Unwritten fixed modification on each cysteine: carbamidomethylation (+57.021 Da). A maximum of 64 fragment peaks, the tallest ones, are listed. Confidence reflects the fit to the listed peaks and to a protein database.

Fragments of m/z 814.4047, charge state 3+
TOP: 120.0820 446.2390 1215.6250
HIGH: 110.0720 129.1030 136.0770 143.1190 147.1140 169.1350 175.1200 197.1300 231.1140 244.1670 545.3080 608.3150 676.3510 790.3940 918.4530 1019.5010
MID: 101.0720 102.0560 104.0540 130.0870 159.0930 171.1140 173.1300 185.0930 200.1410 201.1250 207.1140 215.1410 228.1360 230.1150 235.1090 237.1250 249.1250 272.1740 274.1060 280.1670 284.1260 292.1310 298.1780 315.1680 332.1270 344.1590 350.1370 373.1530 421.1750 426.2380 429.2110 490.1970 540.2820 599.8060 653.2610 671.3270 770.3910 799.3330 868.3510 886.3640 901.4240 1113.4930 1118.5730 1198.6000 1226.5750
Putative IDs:
#1 FSDASYQSINIPVTQNMVPSSR: near certain, 99%
Monoisotopic mass: 2440.1693 Da | Mass error: +9.4 ppm | Explained intensity: 77% | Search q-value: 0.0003 | Protein: Complement C5 (C5, P01031) | Residues: 518-539
Assigned peaks: immonium Q at 101.0720 | immonium M at 104.0540 | immonium F at 120.0820 | immonium Y at 136.0770 | internal PV-28 at 169.1350 | internal SI-28 at 173.1300 | y1 at 175.1200 | internal PS at 185.0930 | internal PV at 197.1300 | internal IN-28 at 200.1410 | internal SI at 201.1250 | a2 at 207.1140 | internal IN at 228.1360 | internal TQ at 230.1150 | b2 at 235.1090 | internal SDA at 274.1060 | internal PVT-18 at 280.1670 | internal YQ at 292.1310 | internal PVT at 298.1780 | internal SIN at 315.1680 | b3-18 at 332.1270 | internal TQN at 344.1590 | b3 at 350.1370 | b4 at 421.1750 | internal PVTQ at 426.2380 | y4-17 at 429.2110 | y4 at 446.2390 | b5-18 at 490.1970 | internal PVTQN at 540.2820 | y5 at 545.3080 | y11-17^2 at 599.8060 | y11^2 at 608.3150 | b6-18 at 653.2610 | internal PVTQNM at 671.3270 | y6 at 676.3510 | y7 at 790.3940 | b7 at 799.3330 | b8-18 at 868.3510 | b8 at 886.3640 | y8-17 at 901.4240 | y8 at 918.4530 | y9 at 1019.5010 | b10 at 1113.4930 | y10 at 1118.5730 | y11-17 at 1198.6000 | y11 at 1215.6250 | b11 at 1226.5750

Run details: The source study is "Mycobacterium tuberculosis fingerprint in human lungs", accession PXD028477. Organisms in this study: Homo sapiens and Mycobacterium tuberculosis H37Rv. Sample details: material: exhaled breath condensate; extract: total protein, trypsin digest. Proteolysis was carried out with trypsin. Acquisition instrument: Q Exactive HF-X.